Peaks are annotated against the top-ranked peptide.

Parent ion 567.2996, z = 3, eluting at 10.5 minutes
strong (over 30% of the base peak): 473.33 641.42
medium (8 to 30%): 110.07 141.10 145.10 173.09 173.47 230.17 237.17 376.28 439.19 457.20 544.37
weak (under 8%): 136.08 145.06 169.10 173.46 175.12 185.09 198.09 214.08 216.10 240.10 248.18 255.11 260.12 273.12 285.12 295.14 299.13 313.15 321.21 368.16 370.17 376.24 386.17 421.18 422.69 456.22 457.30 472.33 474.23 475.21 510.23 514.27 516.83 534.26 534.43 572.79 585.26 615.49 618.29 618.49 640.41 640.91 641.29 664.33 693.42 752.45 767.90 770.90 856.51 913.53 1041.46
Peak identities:
376.28	y1
473.33	y2
237.17	y2²⁺
544.37	y3
641.42	y4
321.21	y4²⁺
856.51	y6
913.53	y7
173.09	b2
260.12	b3
475.21	b6
752.45	y5-NH3
299.13	b4-H2O
386.17	b5-H2O
457.20	b6-H2O
641.29	b8-H2O
1041.46	b12-H2O
145.10	a2
141.10	internal-AP-CO
145.06	internal-SG
169.10	internal-AP
185.09	internal-PS
198.09	internal-SQ-H2O
216.10	internal-SQ
255.11	internal-SQG-H2O
273.12	internal-SQG
295.14	internal-PSQ-H2O
313.15	internal-PSQ
370.17	internal-PSQG
585.26	internal-PSQGSQ
230.17	intact tag
Suggested sequence: TASGSAPSQGSQPAPK[TMT6plex] [99%]
Elemental formula: C68[13C]4H119N20[15N]O26
Calculated mass: 1698.8740 Da
From protein: Uncharacterized protein (CTHT_0062390, G0SE46)
Position in protein: 2-17
Order not fixed by the main ion series: T1-A2, G4-A6, P7-Q9, S11-Q12

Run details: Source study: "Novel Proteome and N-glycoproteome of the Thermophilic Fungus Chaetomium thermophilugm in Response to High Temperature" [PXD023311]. The sample analysed here came from Thermochaetoides thermophila. The study asks how the thermophilic fungus Chaetomium thermophilum adapts to high temperature. Mycelia grown for 3 days at the minimum, optimum and maximum growth temperatures (30, 50 and 55 °C) were compared by TMT-labelled quantitative proteomics and HILIC-enriched N-glycoproteomics. Experimental condition: strain: CGMCC 3.17990; material: mycelium; medium: CCM medium; time: 3 days growth; temperature: 30, 50 and 55 °C mixed in one TMT set; fraction: 4. The peptides come from proteins digested with trypsin. Fragmentation: HCD; instrument: Q Exactive Plus.